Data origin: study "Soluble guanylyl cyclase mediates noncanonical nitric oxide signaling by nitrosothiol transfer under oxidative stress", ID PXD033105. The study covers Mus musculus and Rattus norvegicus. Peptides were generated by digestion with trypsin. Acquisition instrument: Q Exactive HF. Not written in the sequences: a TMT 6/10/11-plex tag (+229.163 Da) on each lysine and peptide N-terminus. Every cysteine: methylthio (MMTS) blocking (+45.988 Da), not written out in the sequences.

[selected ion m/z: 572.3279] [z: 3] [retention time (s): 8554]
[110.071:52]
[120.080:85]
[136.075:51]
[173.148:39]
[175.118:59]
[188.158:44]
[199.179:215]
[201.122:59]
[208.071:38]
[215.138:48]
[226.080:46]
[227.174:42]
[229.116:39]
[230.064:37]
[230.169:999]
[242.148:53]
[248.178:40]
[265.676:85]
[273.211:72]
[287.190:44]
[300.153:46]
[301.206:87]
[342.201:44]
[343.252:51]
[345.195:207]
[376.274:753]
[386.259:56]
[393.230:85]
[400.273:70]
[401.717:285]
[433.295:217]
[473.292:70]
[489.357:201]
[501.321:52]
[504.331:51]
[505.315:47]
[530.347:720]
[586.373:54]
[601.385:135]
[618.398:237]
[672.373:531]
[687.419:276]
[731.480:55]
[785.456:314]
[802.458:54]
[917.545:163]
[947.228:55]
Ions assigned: 376.274 (y1); 433.295 (y2); 530.347 (y3); 265.676 (y3^2); 601.385 (y4); 802.458 (y6); 345.195 (b1); 672.373 (b4); 785.456 (b5); 201.122 (int LD-28); 229.116 (int LD); 242.148 (int LQ); 230.169 (tag ion)
Rank 1: DLDVLQNSAPGK 0.99
Mods: only the fixed ones; Monoisotopic mass: 1713.9667 Da; Mass error: -2.8 ppm; Bond coverage: 8 of 11